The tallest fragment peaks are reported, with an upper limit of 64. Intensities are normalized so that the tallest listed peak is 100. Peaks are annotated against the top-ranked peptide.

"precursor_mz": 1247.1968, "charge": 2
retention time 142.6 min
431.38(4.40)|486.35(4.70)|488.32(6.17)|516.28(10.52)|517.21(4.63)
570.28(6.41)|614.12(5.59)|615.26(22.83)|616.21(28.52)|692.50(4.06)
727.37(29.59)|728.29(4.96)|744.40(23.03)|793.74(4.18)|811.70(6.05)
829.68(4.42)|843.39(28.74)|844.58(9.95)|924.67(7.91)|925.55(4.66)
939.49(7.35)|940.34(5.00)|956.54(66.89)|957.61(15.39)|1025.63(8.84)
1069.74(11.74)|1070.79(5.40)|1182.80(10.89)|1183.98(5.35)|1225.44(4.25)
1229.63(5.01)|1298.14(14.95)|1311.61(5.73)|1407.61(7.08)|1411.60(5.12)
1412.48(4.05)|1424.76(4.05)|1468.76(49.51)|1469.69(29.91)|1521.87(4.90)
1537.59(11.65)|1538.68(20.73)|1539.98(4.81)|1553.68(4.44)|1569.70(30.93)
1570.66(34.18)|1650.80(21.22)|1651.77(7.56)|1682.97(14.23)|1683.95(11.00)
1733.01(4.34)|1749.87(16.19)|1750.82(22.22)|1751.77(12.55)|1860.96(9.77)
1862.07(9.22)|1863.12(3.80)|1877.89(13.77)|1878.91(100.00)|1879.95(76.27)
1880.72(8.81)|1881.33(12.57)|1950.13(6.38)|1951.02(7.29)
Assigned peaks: y4 = 431.38 | y5 = 488.32 | a5 = 516.28 | b6 = 615.26 | y7 = 616.21 | y8-NH3 = 727.37 | y8-NH3 isotope = 728.29 | y8 = 744.40 | y9 = 843.39 | y9 isotope = 844.58 | b9 = 924.67 | b9 isotope = 925.55 | y10-NH3 = 939.49 | y10-NH3 isotope = 940.34 | y10 = 956.54 | y10 isotope = 957.61 | b10 = 1025.63 | y11 = 1069.74 | y11 isotope = 1070.79 | y12 = 1182.80 | y12 isotope = 1183.98 | b13 = 1311.61 | b14-NH3 = 1407.61 | y14 = 1411.60 | y14 isotope = 1412.48 | b14 = 1424.76 | y15 = 1468.76 | y15 isotope = 1469.69 | b15 = 1537.59 | y16 = 1569.70 | y16 isotope = 1570.66 | b16 = 1650.80 | b16 isotope = 1651.77 | y17 = 1682.97 | y17 isotope = 1683.95 | b17-NH3 = 1733.01 | b17 = 1749.87 | b18-NH3 or y19-H2O = 1860.96 | b18 = 1877.89 | y19 = 1878.91 | y19 isotope = 1879.95 | y20 = 1950.13 | y20 isotope = 1951.02
Plausible peptides: {"VAEMLAPVLTGNDLILVQGAGNIGK": 0.99}
Modifications: none
Calculated monoisotopic mass: 2492.3672 Da
Cleavages seen: 14 of 24
Source protein: UDP-N-acetylmuramate--L-alanine ligase (murC, P65471)
Residues: 446-470
Species: Escherichia coli
Residues the ladder does not order: V1-L5, P7-V8, N12-D13, G19-A20, N22-K25

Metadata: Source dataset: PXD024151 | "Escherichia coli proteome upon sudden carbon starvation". Taxon: Escherichia coli. Digested with trypsin. These are CID spectra acquired on LTQ Orbitrap Elite. Fragment tolerance: 0.5 m/z.